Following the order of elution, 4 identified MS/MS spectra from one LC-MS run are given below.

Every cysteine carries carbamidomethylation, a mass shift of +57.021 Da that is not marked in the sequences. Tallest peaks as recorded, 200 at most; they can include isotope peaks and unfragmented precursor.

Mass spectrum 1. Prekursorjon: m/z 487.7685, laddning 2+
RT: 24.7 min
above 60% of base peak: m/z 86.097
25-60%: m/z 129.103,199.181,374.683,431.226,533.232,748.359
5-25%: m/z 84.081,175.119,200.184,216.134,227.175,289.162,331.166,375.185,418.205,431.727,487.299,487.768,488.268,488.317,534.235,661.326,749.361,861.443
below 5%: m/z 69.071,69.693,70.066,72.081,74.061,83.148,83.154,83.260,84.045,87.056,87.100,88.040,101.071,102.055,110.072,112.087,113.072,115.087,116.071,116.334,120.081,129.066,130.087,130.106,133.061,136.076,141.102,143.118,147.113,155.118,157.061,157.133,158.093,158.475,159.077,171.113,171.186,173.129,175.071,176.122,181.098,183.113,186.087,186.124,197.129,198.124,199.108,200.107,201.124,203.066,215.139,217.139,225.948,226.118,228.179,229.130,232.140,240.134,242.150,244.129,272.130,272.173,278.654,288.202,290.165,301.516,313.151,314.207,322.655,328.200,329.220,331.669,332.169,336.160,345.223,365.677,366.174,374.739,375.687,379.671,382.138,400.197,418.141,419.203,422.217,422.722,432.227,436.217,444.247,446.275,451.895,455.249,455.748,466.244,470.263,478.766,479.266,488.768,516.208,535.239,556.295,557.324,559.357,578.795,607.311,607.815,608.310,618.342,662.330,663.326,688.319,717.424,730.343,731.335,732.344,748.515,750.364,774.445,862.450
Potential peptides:
1. SAATLLENR: 0.99
Precursor error: +3.3 ppm
Matched intensity: 30%
Stretches of unproven order: S1-A2, A3-T4
Fragment assignments:
74.06 → imm(T)
84.05 → imm(E-H2O)
86.10 → imm(L/I)
87.06 → imm(N)
87.10 → imm(L/I) iso1
102.06 → imm(E)
112.09 → imm(R-NH3)
158.09 → y1-NH3
159.08 → b2
175.12 → y1
176.12 → y1 iso1
226.12 → int(AAT-H2O)
244.13 → int(AAT)
289.16 → y2
290.17 → y2 iso1
313.15 → b4-H2O
331.17 → b4
332.17 → b4 iso1
400.20 → y3-H2O
418.21 → y3
444.25 → b5
470.26 → int(LLEN)
478.77 → parent-H2O++
479.27 → parent-H2O++ iso1
487.77 → parent++
488.27 → parent++ iso1
488.77 → parent++ iso2
Likely co-fragmented peptide: SDGGTLTAVR, 2+, precursor 488.76. Ions: b2 203.07, y3 345.22, y4 446.28, y5 559.36, y7 717.42, y8 774.45

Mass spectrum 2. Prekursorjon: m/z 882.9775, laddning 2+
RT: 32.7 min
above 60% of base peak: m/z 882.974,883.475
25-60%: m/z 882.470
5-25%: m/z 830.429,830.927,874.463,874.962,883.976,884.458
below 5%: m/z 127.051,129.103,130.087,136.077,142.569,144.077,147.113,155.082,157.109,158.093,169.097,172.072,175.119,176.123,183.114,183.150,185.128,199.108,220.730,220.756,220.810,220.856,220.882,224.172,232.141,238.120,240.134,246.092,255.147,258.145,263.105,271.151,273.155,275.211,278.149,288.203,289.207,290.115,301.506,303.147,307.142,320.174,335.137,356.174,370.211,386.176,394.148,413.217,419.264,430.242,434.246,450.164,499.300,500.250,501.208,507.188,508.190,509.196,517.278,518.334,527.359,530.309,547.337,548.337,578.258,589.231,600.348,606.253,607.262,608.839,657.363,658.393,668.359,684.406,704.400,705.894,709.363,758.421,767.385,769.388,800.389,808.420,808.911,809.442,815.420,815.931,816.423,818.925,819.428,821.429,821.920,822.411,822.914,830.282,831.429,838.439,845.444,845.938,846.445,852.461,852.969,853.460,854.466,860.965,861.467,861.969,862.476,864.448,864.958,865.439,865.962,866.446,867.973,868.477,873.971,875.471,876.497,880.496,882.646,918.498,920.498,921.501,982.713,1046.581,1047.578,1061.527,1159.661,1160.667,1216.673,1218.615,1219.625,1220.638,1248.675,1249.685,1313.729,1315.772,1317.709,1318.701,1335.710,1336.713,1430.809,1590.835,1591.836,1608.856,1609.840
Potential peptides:
1. KVYRPFESGLASPTGR: 0.99
Precursor error: +4.9 ppm
Matched intensity: 63%
From protein: Pyruvate carboxylase (OGH68_01335, A0ABY6HZW2)
Stretches of unproven order: Y3-R4, P5-E7, G9-A11, P13-T14
Fragment assignments:
136.08 → imm(Y)
157.11 → y1-H2O
158.09 → y1-NH3
175.12 → y1
176.12 → y1 iso1
232.14 → y2
240.13 → int(SGL-H2O)
258.15 → int(SGL)
413.22 → y4-NH3
430.24 → y4
500.25 → y5-NH3
517.28 → y5
530.31 → b4-NH3
547.34 → b4
548.34 → b4 iso1
668.36 → b12++
758.42 → y8
769.39 → y14++
818.93 → y15++
819.43 → y15++ iso1
845.44 → y9
846.45 → y9 iso1
873.97 → parent-H2O++
874.46 → parent-NH3++
874.96 → parent-NH3++ iso1
875.47 → parent-NH3++ iso2
882.97 → parent++
883.48 → parent++ iso1
883.98 → parent++ iso2
920.50 → b7
921.50 → b7 iso1
1218.62 → y12
1219.63 → y12 iso1
1220.64 → y12 iso2
1248.68 → b11
1249.69 → b11 iso1
1317.71 → b12-H2O
1318.70 → b12-H2O iso1
1335.71 → b12
1336.71 → b12 iso1
1590.84 → b15
1591.84 → b15 iso1

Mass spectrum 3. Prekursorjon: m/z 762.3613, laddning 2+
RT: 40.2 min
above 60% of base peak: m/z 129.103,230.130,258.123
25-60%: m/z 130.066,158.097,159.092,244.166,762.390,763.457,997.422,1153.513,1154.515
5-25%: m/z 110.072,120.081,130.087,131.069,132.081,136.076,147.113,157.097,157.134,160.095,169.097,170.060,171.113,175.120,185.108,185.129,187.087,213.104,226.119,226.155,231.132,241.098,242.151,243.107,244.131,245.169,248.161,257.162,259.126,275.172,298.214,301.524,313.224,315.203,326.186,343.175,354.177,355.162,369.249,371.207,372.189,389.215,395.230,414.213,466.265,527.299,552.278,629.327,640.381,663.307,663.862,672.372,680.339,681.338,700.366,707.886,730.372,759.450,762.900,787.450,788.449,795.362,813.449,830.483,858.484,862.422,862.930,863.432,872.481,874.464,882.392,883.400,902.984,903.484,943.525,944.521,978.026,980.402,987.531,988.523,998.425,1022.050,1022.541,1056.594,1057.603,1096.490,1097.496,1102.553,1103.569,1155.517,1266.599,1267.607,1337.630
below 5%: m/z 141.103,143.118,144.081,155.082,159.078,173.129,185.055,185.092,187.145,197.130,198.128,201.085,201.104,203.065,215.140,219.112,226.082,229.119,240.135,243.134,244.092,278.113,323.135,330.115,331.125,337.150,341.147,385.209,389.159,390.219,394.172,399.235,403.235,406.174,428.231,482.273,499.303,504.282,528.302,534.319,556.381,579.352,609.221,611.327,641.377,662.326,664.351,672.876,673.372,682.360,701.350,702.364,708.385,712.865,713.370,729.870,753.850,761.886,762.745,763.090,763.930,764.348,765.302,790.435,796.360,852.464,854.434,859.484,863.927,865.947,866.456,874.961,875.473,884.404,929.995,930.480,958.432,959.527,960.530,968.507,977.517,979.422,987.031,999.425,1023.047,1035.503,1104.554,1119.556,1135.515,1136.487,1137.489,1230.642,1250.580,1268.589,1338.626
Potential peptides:
1. WAIGVDSDQYNQK: 0.99
Precursor error: +1.9 ppm
Matched intensity: 42%
From protein: BMP family ABC transporter substrate-binding protein (OGH68_22815, A0ABY6IAH3)
Stretches of unproven order: none
Fragment assignments:
129.10 → y1-H2O
130.09 → y1-NH3
136.08 → imm(Y)
147.11 → y1
159.09 → imm(W)
160.10 → imm(W) iso1
230.13 → a2
231.13 → a2 iso1
242.15 → int(AIG)
257.16 → y2-H2O
258.12 → b2
259.13 → b2 iso1
275.17 → y2
331.13 → int(SDQ)
371.21 → b3
372.19 → y3-NH3
385.21 → int(IGVD)
389.22 → y3
390.22 → y3 iso1
406.17 → int(QYN)
428.23 → b4
499.30 → a5
527.30 → b5
528.30 → b5 iso1
552.28 → y4
663.31 → y5-NH3
680.34 → y5
681.34 → y5 iso1
753.85 → parent-NH3++
795.36 → y6
796.36 → y6 iso1
882.39 → y7
883.40 → y7 iso1
884.40 → y7 iso2
979.42 → y8-H2O
980.40 → y8-NH3
997.42 → y8
998.43 → y8 iso1
999.43 → y8 iso2
1096.49 → y9
1097.50 → y9 iso1
1135.52 → b10
1136.49 → y10-NH3
1137.49 → y10-NH3 iso1
1153.51 → y10
1154.52 → y10 iso1
1155.52 → y10 iso2
1266.60 → y11
1267.61 → y11 iso1
1337.63 → y12
1338.63 → y12 iso1

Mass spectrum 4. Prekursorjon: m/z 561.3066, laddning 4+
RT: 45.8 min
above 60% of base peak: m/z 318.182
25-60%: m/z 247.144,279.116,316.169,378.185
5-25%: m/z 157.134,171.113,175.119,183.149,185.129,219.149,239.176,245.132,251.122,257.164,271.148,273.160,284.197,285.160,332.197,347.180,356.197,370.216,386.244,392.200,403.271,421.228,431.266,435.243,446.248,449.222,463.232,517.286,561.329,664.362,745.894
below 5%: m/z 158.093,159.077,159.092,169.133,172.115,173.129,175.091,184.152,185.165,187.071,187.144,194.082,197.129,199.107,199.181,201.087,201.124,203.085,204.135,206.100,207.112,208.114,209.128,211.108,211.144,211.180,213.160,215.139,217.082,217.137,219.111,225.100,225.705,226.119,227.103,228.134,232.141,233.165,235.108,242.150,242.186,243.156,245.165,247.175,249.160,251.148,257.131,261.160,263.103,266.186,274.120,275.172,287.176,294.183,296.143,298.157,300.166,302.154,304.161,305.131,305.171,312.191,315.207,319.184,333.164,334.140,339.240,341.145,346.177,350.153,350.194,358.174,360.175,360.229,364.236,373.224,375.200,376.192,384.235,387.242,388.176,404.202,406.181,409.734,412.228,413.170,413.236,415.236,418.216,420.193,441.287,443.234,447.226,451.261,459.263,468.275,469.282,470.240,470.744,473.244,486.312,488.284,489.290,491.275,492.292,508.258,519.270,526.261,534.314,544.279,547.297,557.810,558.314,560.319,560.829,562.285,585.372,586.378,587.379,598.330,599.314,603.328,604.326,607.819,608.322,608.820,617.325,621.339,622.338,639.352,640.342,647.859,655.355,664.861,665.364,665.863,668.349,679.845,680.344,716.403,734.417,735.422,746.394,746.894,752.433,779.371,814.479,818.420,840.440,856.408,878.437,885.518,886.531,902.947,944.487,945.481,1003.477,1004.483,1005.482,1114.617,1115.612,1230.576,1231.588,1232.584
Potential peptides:
1. IIHSSTLYLNRPMVELAER: 0.90
Precursor error: +1.5 ppm
Matched intensity: 9%
From protein: alanine--glyoxylate transaminase (OGH68_30780, A0ABY6IHV4)
Stretches of unproven order: I1-H3, S5-T6, N10-R11, P12-M13
Fragment assignments:
158.09 → y1-NH3
175.12 → y1
199.18 → a2
300.17 → y5-H2O++
304.16 → y2
358.17 → y3-NH3
364.24 → b3
375.20 → y3
451.26 → b4
488.28 → y4
599.31 → y5-H2O
607.82 → y10++
608.32 → y10++ iso1
608.82 → y10++ iso2
617.33 → y5
621.34 → b6-H2O
622.34 → b6-H2O iso1
639.35 → b6
655.36 → y11-H2O++
664.36 → y11++
664.86 → y11++ iso1
665.36 → y11++ iso2
665.86 → y11++ iso3
716.40 → y6
734.42 → b7-H2O
735.42 → b7-H2O iso1
745.89 → y12++
746.39 → y12++ iso1
746.89 → y12++ iso2
752.43 → b7
944.49 → y8

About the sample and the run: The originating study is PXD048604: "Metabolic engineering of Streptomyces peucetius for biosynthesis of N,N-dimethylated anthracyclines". Sample: Streptomyces peucetius subsp. caesius. Proteolysis: trypsin. Instrument: Q Exactive HF; fragmentation: HCD.